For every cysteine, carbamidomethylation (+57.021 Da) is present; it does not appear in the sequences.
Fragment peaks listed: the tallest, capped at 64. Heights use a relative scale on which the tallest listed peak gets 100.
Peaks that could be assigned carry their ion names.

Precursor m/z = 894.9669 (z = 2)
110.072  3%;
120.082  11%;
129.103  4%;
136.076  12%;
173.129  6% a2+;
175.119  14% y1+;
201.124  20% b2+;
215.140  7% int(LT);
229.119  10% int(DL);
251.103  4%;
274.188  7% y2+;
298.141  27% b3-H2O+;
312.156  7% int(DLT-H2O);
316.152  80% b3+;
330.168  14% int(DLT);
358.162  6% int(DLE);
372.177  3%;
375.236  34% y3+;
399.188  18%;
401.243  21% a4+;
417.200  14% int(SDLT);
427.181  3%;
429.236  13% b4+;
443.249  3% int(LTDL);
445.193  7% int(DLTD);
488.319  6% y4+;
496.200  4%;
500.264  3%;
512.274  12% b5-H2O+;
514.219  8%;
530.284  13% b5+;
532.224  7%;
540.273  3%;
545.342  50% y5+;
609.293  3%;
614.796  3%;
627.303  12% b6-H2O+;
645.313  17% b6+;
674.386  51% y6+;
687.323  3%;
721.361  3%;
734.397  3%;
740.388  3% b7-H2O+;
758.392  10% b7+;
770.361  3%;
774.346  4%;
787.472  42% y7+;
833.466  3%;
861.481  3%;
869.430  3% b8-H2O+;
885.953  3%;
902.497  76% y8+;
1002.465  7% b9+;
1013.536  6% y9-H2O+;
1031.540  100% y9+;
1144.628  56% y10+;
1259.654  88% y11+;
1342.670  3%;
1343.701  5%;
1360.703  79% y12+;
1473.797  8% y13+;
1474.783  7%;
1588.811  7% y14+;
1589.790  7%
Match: LSDLTDLEDIEGLTVR
P(correct): 0.99
Theoretical neutral mass: 1787.9153 Da
Explained intensity: 88%
Cleavages seen: 14 of 15
Protein: E3 ubiquitin-protein ligase rififylin (RFFL, Q8WZ73)
Taxon: Homo sapiens
Order not shown by the fragments: L1-S2

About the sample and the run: The sample derives from Homo sapiens. Spectra were acquired by HCD fragmentation.